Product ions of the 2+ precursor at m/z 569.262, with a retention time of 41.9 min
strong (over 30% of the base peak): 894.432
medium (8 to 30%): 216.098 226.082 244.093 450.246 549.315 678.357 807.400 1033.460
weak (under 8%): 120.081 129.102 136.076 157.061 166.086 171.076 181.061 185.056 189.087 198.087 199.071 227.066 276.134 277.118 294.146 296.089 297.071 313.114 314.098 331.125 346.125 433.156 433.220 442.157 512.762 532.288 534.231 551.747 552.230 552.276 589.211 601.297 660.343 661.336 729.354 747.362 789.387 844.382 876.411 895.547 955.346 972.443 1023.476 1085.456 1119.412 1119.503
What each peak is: 166.086 is y1; 294.146 is y2; 450.246 is y3; 549.315 is y4; 678.357 is y5; 807.400 is y6; 894.432 is y7; 1023.476 is y8; 244.093 is b2; 331.125 is b3; 589.211 is b5; 844.382 is b7; 972.443 is b8; 276.134 is y2-18; 277.118 is y2-17; 433.220 is y3-17; 532.288 is y4-17; 660.343 is y5-18; 661.336 is y5-17; 789.387 is y6-18; 226.082 is b2-18; 227.066 is b2-17; 313.114 is b3-18; 314.098 is b3-17; 442.157 is b4-18; 216.098 is a2; 346.125 is int ESE; 120.081 is imm F
Proposed sequence: NESEEVRQF
Reliability: high, 99%
Modified residues: none; Molecular formula: C47H72N14O19; Matched intensity: 75%; Protein's organism: Homo sapiens; Observed mass: 1136.509 Da; Stretches of unproven order: none

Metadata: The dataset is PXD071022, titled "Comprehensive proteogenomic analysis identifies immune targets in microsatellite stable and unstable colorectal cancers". Sample source (organism): Homo sapiens. Sample conditions: material: primary tumor tissue (colon); clinical group: colorectal signet ring cell carcinoma; extract: HLA class I peptides (W6/32 immunoprecipitation). Which protease was used? None; the peptides were measured undigested. The instrument was Orbitrap Ascend.